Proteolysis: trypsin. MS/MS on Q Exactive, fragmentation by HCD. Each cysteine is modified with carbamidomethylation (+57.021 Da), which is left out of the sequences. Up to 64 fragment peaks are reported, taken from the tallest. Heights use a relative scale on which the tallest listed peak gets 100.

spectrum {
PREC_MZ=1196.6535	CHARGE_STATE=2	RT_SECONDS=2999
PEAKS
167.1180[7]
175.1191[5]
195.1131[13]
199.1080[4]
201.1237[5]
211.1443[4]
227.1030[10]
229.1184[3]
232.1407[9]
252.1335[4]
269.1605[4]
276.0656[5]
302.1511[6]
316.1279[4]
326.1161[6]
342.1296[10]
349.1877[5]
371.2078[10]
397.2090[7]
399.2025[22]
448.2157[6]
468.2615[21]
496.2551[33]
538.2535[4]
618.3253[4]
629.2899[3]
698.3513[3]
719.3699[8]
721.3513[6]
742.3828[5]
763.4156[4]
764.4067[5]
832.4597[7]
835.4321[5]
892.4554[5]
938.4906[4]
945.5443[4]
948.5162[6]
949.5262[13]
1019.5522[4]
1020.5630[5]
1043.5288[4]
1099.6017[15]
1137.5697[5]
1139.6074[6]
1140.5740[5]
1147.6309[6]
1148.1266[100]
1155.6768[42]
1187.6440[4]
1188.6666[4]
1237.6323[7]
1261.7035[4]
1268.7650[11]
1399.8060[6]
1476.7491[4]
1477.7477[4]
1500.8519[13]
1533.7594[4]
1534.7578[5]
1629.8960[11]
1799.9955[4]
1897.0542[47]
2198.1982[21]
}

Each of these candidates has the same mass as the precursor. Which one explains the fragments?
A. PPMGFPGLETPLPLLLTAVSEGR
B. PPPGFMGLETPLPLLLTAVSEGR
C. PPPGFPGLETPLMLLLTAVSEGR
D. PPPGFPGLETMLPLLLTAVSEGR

Best fit: D

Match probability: 99%
Matched peaks: 167.1180 -> a2 | 175.1191 -> y1 | 195.1131 -> b2 | 211.1443 -> int(LP) | 232.1407 -> y2 | 252.1335 -> int(PPG) | 302.1511 -> int(PGF) | 349.1877 -> b4 | 397.2090 -> int(PGLE) | 399.2025 -> int(PPGF) | 448.2157 -> y4 | 468.2615 -> a5 | 496.2551 -> b5 | 618.3253 -> y6 | 719.3699 -> y7 | 763.4156 -> b8 | 832.4597 -> y8 | 892.4554 -> b9 | 945.5443 -> y9 | 1099.6017 -> y21²⁺ | 1139.6074 -> y22-NH3²⁺ | 1148.1266 -> y22²⁺ | 1155.6768 -> y11 | 1187.6440 -> precursor-H2O²⁺ | 1237.6323 -> b12 | 1268.7650 -> y12 | 1399.8060 -> y13 | 1500.8519 -> y14 | 1629.8960 -> y15 | 1799.9955 -> y17 | 1897.0542 -> y18 | 2198.1982 -> y21